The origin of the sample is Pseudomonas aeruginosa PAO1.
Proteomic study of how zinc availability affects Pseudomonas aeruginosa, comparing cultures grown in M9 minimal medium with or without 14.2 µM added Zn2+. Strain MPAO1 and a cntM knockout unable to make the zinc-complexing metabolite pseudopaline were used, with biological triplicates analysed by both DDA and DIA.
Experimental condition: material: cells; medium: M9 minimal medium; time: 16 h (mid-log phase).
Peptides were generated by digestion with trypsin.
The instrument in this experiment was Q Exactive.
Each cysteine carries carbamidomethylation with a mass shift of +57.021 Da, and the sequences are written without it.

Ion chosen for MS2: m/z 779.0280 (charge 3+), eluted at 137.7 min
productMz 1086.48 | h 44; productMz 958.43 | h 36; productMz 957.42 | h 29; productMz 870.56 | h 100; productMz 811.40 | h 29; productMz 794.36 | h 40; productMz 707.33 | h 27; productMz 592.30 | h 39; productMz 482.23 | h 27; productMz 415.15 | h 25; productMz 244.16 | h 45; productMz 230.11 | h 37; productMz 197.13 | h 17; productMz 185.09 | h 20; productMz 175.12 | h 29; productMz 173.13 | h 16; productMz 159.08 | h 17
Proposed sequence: QTDSIYLDNSIQYSDFNSPK
Assignment confidence: 0.90
Elemental formula: C102H151N25O38 | Calculated mass: 2334.0652 Da | Share of listed intensity explained: 45% | Source protein: Tyrosine porin OpdT (opdT, Q9I0X7) | Organism: Pseudomonas aeruginosa | Neutral mass: 2334.062 Da
Fragment ions:
ion	m/z
y(2)	244.16
y(7)	794.36
y(5)	592.30
b(2)	230.11
y(8)	957.42
y(6)	707.33
b(4)-NH3	415.15
int(SP)	185.09